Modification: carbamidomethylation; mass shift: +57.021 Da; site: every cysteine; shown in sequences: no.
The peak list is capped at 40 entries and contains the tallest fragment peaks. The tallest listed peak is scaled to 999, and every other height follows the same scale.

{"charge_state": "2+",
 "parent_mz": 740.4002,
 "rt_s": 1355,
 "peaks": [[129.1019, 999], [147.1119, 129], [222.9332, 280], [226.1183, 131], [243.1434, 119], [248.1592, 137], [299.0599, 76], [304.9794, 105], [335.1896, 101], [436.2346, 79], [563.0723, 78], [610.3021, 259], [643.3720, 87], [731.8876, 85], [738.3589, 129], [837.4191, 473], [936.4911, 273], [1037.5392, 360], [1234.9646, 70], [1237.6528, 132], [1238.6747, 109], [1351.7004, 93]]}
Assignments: [(129.1019, "y1-H2O+"), (837.4191, "y8+"), (1037.5392, "y10+"), (936.4911, "y9+"), (610.3021, "y6+"), (248.1592, "y2+"), (1237.6528, "y12+"), (226.1183, "b2-NH3+"), (147.1119, "y1+"), (738.3589, "y7+"), (243.1434, "b2+"), (335.1896, "y3+"), (1351.7004, "y13+"), (643.3720, "b6+"), (731.8876, "parent-NH3++"), (436.2346, "y4+")]
Likeliest peptide: KNSLTVVQSSTSTK
How sure: high
Other candidates: n/a
Modifications: none | Calculated monoisotopic mass: 1478.7940 Da | Precursor error: -5.5 ppm | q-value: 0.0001 | Protein match: MKIAA0044 protein (Ppp2r5c, Q6ZQK4) | Species: Mus musculus | Precursor neutral mass: 1478.786 Da | Order taken from the database: S3-L4

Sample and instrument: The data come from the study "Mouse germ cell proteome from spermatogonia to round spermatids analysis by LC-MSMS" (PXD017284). Organism: Mus musculus. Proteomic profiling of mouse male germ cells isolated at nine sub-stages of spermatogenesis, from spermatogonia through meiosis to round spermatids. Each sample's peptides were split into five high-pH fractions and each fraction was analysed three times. Conditions of this sample: material: male germ cells; fraction: fraction 5. For digestion, trypsin was used. The fragmentation method was HCD, and the measurements were made on Q Exactive HF.